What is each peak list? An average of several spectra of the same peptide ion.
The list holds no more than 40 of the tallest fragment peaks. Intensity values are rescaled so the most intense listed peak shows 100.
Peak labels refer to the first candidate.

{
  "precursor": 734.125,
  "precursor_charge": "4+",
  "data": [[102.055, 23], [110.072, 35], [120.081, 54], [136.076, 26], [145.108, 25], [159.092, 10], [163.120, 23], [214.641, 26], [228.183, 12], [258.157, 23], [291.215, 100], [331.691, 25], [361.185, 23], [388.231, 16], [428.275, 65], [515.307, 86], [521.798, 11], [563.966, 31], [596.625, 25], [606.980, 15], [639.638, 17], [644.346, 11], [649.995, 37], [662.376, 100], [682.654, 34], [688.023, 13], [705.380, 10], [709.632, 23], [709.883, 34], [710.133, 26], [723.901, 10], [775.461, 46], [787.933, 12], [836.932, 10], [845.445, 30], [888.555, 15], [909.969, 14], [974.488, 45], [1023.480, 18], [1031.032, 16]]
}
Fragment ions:
291.22	y1 +K[iTRAQ4plex]
428.28	y2 +H
214.64	y2++
515.31	y3 +S
258.16	y3++
662.38	y4 +F
331.69	y4++
775.46	y5 +L
388.23	y5++
361.19	b2 +[iTRAQ4plex]-TD
596.63	b13+++
639.64	b14+++ +E
1023.48	b15++ +E
682.65	b15+++
521.80	b7-H3PO4++
723.90	b11-H3PO4++
787.93	b12-H3PO4++
845.45	b13-H3PO4++
909.97	b14-H3PO4++
974.49	b15-H3PO4++
1031.03	b16-H3PO4++
709.63	precursor-H3PO4++++
102.06	imm E
110.07	imm H
120.08	imm F
145.11	tag ion
709.88	precursor-H3PO4++++ 13C
710.13	precursor-H3PO4++++ 13C2
ID: [iTRAQ4plex]-TDSRPK[iTRAQ4plex]S[Phospho]TGVFQDEELLFSHK[iTRAQ4plex]
Estimated probability: 0.50
Alternative assignments: [iTRAQ4plex]-TDS[Phospho]RPK[iTRAQ4plex]STGVFQDEELLFSHK[iTRAQ4plex] (prob. 0.40); [iTRAQ4plex]-T[Phospho]DSRPK[iTRAQ4plex]STGVFQDEELLFSHK[iTRAQ4plex] (prob. 0.05)
Same sequence; the site is what is uncertain.
Protein: WASH complex subunit 2 (Washc2, Q6PGL7)

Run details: organism=Mus musculus. Fragmentation was done with HCD.